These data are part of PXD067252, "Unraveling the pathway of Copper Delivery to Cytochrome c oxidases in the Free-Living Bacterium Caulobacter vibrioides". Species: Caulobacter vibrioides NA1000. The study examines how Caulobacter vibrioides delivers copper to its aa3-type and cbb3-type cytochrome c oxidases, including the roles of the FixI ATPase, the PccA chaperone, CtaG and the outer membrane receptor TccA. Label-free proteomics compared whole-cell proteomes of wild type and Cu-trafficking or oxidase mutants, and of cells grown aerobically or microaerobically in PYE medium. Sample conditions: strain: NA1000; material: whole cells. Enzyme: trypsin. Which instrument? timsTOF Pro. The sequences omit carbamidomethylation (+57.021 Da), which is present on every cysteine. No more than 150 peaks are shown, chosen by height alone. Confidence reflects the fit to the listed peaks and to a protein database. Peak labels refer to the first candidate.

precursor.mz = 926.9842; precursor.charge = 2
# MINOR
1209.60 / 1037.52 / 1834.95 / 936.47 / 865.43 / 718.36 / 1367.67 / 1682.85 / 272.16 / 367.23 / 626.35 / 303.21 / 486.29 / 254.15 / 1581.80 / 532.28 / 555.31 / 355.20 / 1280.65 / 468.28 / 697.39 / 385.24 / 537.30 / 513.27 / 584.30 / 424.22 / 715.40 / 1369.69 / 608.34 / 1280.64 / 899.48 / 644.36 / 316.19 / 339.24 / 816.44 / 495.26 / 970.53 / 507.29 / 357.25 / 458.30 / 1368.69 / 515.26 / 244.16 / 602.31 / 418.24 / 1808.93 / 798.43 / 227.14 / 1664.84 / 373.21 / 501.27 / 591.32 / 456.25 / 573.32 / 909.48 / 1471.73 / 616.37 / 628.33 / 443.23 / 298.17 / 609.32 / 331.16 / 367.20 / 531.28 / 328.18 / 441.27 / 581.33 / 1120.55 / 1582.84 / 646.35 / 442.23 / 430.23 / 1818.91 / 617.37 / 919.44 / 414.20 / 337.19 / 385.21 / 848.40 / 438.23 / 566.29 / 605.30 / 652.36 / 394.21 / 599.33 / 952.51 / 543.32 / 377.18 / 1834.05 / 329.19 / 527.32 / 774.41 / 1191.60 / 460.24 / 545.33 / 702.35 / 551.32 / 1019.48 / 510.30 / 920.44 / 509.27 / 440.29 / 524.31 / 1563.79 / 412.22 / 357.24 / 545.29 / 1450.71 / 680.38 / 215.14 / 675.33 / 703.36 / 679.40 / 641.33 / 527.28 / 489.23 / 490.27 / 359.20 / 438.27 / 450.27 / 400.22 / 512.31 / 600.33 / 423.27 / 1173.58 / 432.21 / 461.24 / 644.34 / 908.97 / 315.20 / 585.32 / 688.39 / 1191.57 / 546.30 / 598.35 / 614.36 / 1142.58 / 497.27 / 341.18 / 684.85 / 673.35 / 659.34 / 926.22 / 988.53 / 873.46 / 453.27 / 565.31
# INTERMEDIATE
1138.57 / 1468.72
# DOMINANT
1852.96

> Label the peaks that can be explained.
303.21 (y2+), 418.24 (y3+), 532.28 (y4+), 718.36 (y5+), 865.43 (y6+), 936.47 (y7+), 1037.52 (y8+), 1138.57 (y9+), 1209.60 (y10+), 605.30 (y10++), 1280.64 (y11+), 1367.67 (y12+), 1468.72 (y13+), 1581.80 (y14+), 1682.85 (y15+), 272.16 (b3+), 385.24 (b4+), 486.29 (b5+), 573.32 (b6+), 644.36 (b7+), 715.40 (b8+), 816.44 (b9+), 988.53 (b11+), 515.26 (y4-NH3+), 848.40 (y6-NH3+), 919.44 (y7-NH3+), 1120.55 (y9-H2O+), 1191.60 (y10-H2O+), 675.33 (y12-H2O++), 1450.71 (y13-H2O+), 1563.79 (y14-H2O+), 1664.84 (y15-H2O+), 254.15 (b3-H2O+), 367.23 (b4-H2O+), 468.28 (b5-H2O+), 555.31 (b6-H2O+), 626.35 (b7-H2O+), 697.39 (b8-H2O+), 798.43 (b9-H2O+), 899.48 (b10-H2O+), 970.53 (b11-H2O+), 244.16 (a3+), 357.25 (a4+), 458.30 (a5+), 545.33 (a6+), 616.37 (a7+), 1852.96 (p+), 215.14 (int. IT), 298.17 (int. TIT-H2O), 316.19 (int. TIT), 331.16 (int. TSAA), 373.21 (int. ITSA), 617.37 (a7+ M+1), 920.44 (y7-NH3+ M+1)

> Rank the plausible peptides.
GITITSAATTAFWNDKR (very strong, 99%)

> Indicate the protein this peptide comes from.
Elongation factor G (fusA, B8H414), residues 60 to 76.